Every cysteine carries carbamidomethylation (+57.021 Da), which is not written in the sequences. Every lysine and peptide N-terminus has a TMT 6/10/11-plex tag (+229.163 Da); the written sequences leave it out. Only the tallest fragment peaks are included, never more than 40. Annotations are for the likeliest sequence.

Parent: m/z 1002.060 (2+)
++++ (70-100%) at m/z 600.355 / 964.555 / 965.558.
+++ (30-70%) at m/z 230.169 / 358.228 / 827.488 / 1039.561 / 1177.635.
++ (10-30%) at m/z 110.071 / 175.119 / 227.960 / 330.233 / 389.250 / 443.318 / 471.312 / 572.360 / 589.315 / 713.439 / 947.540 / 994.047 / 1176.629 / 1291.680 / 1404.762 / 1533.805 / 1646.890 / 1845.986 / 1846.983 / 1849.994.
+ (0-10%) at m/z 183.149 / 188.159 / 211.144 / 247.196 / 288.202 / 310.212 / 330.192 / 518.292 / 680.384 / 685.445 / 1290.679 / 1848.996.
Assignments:
  110.071 imm(H)
  175.119 y1
  183.149 internal PI-CO
  211.144 internal PI
  230.169 intact tag
  288.202 y2
  310.212 internal PIV
  330.233 a1
  358.228 b1
  389.250 y3
  443.318 a2
  471.312 b2
  518.292 y4
  572.360 a3
  600.355 b3
  685.445 a4
  713.439 b4
  827.488 b5
  964.555 y8
  965.558 y8 iso1
  1039.561 b7
  1176.629 b8
  1177.635 b8 iso1
  1290.679 y11
Sequence: QLEINPDHPIVETLR
Reliability: 99%
Lower-ranked matches: n/a
Modifications: only the fixed ones; Formula: C86[13C]4H148N23[15N]O27; Calculated mass: 2002.1050 Da; Protein's organism: Drosophila melanogaster; Order not fixed by the main ion series: P6-D7, P9-V11

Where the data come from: Taxon: Drosophila melanogaster. The sample: material: embryos; time: 18-24 h after egg laying; extract: anti-HA immunoprecipitation; mixed conditions: BRWD3-HA IP and Oregon-R control IP, 3 replicates each. Proteolytic enzyme: trypsin. Fragmentation by HCD; spectra measured on Orbitrap Fusion.